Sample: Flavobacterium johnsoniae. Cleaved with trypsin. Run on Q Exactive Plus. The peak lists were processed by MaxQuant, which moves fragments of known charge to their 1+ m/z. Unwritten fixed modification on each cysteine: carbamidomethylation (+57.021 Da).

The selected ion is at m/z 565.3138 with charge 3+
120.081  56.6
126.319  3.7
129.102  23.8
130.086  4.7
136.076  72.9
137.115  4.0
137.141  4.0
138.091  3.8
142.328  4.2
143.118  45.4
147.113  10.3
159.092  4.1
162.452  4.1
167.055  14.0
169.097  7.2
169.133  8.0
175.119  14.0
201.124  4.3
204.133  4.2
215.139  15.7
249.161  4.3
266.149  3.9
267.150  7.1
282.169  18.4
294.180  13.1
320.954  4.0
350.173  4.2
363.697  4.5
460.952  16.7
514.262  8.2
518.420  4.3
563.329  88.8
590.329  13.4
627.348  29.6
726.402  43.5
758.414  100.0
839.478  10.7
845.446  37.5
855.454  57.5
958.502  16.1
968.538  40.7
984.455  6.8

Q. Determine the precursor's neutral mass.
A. Take the m/z, subtract 1.00728, multiply what remains by 3, and you get 1692.920 Da.

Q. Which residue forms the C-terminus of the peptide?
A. Arginine (R)

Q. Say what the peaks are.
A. 175.119 [y1 +R]; 563.329 [y4 +PYK]; 282.169 [y4 2+]; 363.697 [y5 2+ +Y]; 839.478 [y6 +L]; 514.262 [b4]; 627.348 [b5 +L]; 855.454 [b7 +VE]; 968.538 [b8 +L]; 136.076 [immonium Y]

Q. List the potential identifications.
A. ERLDLVELYPYKR (confident, 99%)

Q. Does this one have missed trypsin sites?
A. Number missed: 2, directly after R2 and K12.